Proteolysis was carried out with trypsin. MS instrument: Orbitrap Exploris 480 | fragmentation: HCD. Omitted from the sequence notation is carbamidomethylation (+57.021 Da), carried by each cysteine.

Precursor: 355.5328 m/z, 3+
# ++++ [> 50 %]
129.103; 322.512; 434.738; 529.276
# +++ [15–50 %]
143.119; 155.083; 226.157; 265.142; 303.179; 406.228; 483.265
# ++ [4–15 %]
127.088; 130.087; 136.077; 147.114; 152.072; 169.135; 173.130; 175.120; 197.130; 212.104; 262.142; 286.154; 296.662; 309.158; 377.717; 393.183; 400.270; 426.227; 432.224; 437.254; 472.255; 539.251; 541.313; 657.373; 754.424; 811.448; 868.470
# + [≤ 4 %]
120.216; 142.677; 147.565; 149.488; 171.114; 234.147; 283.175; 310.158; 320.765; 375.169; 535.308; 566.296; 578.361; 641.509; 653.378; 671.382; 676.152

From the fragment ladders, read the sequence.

Taking the precursor at m/z 355.5328 with its charge of 3+, we get a neutral mass of 1063.577 Da.

Series: y; read from: C-terminus; start: water plus a proton (19.018):
y1 175.120: +156.102 = R
y2 303.179: +128.059 = Q
y3 432.224: +129.045 = E
y4 529.276: +97.052 = P
y5 657.373: +128.097 = K
y6 754.424: +97.051 = P
y7 811.448: +57.024 = G
y8 868.470: +57.022 = G
MH+ minus the last y ion: 196.11 = a gap that may be P + V (this step gives no order)

Reading, N- to C-terminus: <gap 196.11>GGPKPEQR (unresolved stretches are given as masses).

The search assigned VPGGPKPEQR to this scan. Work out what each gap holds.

196.11 = VP (calculated 196.121)
The whole peptide comes to 1063.577 Da, against 1063.577 measured.

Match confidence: firm, 99%
Marked peaks:
| m/z | ion |
|---|---|
| 434.738 | y8++ |
| 529.276 | y4 |
| 322.512 | y9+++ |
| 483.265 | y9++ |
| 226.157 | a3 |
| 303.179 | y2 |
| 265.142 | y4++ |
| 406.228 | y7++ |
| 155.083 | internal-PG |
| 127.088 | internal-PG-CO |
| 212.104 | internal-PGG |
| 868.470 | y8 |
| 175.120 | y1 |
| 377.717 | y6++ |
| 657.373 | y5 |
| 811.448 | y7 |
| 432.224 | y3 |
| 437.254 | internal-PGGPK |
| 197.130 | b2 |
| 754.424 | y6 |
| 169.135 | a2 |
| 426.227 | y8-NH3++ |
| 309.158 | internal-PGGP |
| 286.154 | y2-NH3 |